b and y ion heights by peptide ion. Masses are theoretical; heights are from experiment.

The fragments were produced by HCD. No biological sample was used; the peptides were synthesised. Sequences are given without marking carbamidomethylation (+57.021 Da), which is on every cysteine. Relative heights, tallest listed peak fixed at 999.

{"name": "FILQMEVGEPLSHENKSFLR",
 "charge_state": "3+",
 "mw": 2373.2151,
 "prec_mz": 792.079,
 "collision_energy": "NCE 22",
 "ms2": [[175.1190,26,"y1"],[261.1598,999,"b2"],[374.2438,289,"b3"],[502.3024,259,"b4"],[515.7751,16,"y8++"],[522.3035,20,"y4"],[559.2911,17,"y9++"],[633.3429,135,"b5"],[664.3595,269,"y11++"],[728.8808,93,"y12++"],[757.3915,681,"y13++"],[762.3855,83,"b6"],[806.9257,392,"y14++"],[861.4539,90,"b7"],[871.4470,495,"y15++"],[936.9673,603,"y16++"],[1000.9966,345,"y17++"],[1030.5428,22,"y8"],[1047.5179,29,"b9"],[1057.5386,395,"y18++"],[1327.7117,28,"y11"]]}

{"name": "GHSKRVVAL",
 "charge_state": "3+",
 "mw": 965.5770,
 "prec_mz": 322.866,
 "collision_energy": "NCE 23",
 "ms2": [[132.1019,489,"y1"],[195.0876,417,"b2"],[203.1390,66,"y2"],[282.1197,41,"b3"],[283.6615,54,"b5++"],[333.1957,47,"b6++"],[382.7299,289,"b7++"],[386.7556,97,"y7++"],[418.2485,999,"b8++"]]}

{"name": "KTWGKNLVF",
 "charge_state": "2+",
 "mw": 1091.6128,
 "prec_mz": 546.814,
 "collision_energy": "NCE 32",
 "ms2": [[166.0863,999,"y1"],[230.1499,536,"b2"],[265.1547,266,"y2"],[414.7400,445,"b7++"],[416.2292,167,"b3"],[464.2742,403,"b8++"],[473.2507,165,"b4"],[601.3456,200,"b5"],[677.3981,115,"y6"],[715.3886,156,"b6"],[828.4727,478,"b7"],[863.4774,243,"y7"],[927.5411,109,"b8"],[964.5251,89,"y8"]]}

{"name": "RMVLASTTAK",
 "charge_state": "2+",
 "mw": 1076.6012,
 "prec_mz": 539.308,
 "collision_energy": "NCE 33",
 "ms2": [[147.1128,999,"y1"],[218.1499,656,"y2"],[286.1729,92,"b5++"],[319.1976,239,"y3"],[329.6889,42,"b6++"],[387.2173,69,"b3"],[420.2453,76,"y4"],[500.3014,302,"b4"],[507.2773,83,"y5"],[571.3384,495,"b5"],[578.3144,61,"y6"],[658.3705,437,"b6"],[691.3985,102,"y7"],[759.4182,426,"b7"],[790.4669,40,"y8"],[860.4658,585,"b8"],[921.5074,73,"y9"],[931.5030,532,"b9"]]}